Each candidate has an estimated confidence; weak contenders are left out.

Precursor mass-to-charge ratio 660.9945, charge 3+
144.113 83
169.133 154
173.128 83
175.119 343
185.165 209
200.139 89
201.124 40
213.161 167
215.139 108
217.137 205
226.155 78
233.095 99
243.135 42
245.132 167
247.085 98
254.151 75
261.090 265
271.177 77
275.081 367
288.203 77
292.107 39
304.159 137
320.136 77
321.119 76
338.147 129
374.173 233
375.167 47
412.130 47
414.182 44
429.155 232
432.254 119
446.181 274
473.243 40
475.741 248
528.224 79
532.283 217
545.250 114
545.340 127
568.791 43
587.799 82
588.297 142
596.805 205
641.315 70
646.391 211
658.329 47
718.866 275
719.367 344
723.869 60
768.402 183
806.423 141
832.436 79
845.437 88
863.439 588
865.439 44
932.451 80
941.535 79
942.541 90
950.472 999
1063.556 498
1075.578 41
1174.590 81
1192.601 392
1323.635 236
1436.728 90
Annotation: 175.12 (y1) | 304.16 (y2) | 432.25 (y3) | 545.34 (y4) | 646.39 (y5) | 806.42 (y6) | 863.44 (y7) | 950.47 (y8) | 475.74 (y8++) | 1063.56 (y9) | 532.28 (y9++) | 1192.60 (y10) | 596.81 (y10++) | 1323.64 (y11) | 1436.73 (y12) | 718.87 (y12++) | 768.40 (y13++) | 275.08 (b2) | 446.18 (b3) | 545.25 (b4) | 658.33 (b5) | 845.44 (y7-H2O) | 932.45 (y8-H2O) | 1174.59 (y10-H2O) | 587.80 (y10-H2O++) | 588.30 (y10-NH3++) | 429.16 (b3-NH3) | 528.22 (b4-NH3) | 641.32 (b5-NH3) | 247.09 (a2) | 173.13 (internal LS-CO) | 185.17 (internal VL-CO) | 201.12 (internal LS) | 213.16 (internal VL) | 215.14 (internal TL) | 217.14 (internal LM-CO) | 233.10 (internal ME-CO) | 243.14 (internal EL) | 245.13 (internal LM) | 261.09 (internal ME) | 271.18 (internal K[Carbamyl]V) | 374.17 (internal LME) | 375.17 (internal C[Carbamidomethyl]TL) | 473.24 (internal VLME) | 719.37 (y12++ M+1)
Sequence: NC[Carbamidomethyl]K[Carbamyl]VLMELSGC[Carbamidomethyl]TLKER (prob. 0.90)
Modifications: carbamidomethylation on C2, carbamylation on K3 and carbamidomethylation on C11 | Formula: C80H141N25O27S3 | Theoretical neutral mass: 1979.9591 Da | Precursor error: +1.3 ppm | Backbone bonds with an ion: 14 of 15 | Protein's organism: Dreissena polymorpha | Measured neutral mass: 1979.962 Da | Order not fixed by the main ion series: N1-C2

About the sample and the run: The sample under study is from Dreissena polymorpha. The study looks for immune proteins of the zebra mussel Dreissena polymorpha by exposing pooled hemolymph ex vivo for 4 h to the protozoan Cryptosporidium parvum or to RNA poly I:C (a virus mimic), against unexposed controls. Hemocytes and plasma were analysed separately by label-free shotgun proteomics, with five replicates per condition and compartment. Enzyme used for proteolysis: trypsin. The instrument in this experiment was Q Exactive HF.